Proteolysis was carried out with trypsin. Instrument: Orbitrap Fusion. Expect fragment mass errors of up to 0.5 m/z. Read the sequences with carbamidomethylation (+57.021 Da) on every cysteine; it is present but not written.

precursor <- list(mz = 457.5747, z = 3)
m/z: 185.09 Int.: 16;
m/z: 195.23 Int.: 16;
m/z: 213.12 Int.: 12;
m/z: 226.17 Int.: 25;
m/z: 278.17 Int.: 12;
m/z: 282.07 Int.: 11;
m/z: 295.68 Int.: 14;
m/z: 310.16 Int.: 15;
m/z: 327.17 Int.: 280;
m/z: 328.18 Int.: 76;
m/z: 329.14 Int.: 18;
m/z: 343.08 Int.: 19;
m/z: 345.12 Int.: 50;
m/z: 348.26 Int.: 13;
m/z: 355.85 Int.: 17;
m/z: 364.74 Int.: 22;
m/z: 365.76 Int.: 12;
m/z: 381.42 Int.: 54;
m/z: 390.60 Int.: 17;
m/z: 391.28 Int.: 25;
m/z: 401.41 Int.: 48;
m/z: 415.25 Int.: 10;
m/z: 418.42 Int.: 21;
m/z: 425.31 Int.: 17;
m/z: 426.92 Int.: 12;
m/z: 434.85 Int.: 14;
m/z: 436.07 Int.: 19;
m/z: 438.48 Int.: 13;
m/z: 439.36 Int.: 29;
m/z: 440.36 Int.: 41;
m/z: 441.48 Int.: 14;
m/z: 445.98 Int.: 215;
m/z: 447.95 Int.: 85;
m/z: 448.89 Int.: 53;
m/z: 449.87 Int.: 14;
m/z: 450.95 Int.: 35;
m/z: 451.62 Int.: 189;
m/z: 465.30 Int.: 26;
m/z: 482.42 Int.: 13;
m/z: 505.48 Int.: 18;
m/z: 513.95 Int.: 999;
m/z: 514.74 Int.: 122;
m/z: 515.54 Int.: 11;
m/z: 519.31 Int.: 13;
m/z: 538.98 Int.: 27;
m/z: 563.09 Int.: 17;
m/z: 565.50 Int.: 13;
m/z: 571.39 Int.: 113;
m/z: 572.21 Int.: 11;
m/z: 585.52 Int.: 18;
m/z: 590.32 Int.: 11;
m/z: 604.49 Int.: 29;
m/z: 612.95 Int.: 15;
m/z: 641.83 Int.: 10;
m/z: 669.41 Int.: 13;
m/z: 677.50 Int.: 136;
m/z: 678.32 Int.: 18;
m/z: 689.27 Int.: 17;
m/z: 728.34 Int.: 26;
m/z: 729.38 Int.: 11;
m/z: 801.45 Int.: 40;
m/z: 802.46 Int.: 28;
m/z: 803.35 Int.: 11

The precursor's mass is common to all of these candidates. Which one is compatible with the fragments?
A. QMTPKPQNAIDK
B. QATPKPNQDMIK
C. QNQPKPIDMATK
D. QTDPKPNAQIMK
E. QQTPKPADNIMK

D; QTDPKPNAQIMK.

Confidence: 99%
Annotated peaks:
mz,ion
513.95,y9++
327.17,b3-H2O+
451.62,prec-H2O+++
571.39,y10++
381.42,y10+++
345.12,b3+
401.41,y7++
801.45,y7+
465.30,y8++